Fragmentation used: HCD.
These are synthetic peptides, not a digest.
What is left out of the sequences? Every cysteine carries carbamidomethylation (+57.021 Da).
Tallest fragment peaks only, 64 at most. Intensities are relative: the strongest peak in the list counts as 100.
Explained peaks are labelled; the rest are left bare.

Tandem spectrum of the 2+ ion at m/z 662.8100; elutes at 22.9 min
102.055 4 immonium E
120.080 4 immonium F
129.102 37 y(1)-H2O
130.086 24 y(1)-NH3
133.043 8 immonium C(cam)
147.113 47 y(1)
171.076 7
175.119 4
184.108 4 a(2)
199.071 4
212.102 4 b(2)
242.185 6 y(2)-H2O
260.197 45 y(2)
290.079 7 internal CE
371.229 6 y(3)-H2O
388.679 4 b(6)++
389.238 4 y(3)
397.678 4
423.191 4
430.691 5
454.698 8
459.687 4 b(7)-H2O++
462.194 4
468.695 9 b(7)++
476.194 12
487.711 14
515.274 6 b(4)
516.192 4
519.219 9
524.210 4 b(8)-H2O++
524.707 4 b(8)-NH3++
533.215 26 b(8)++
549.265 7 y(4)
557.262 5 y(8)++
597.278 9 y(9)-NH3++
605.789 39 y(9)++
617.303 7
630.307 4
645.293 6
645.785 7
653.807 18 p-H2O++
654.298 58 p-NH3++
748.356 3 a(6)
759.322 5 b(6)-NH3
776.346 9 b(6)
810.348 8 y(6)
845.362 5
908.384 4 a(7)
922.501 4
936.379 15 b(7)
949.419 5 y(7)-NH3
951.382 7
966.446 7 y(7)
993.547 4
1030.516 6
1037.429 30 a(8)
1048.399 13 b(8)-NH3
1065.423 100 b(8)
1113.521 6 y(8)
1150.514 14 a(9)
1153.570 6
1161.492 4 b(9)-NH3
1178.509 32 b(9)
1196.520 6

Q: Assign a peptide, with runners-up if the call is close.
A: NPFRCTCELK, probability 99%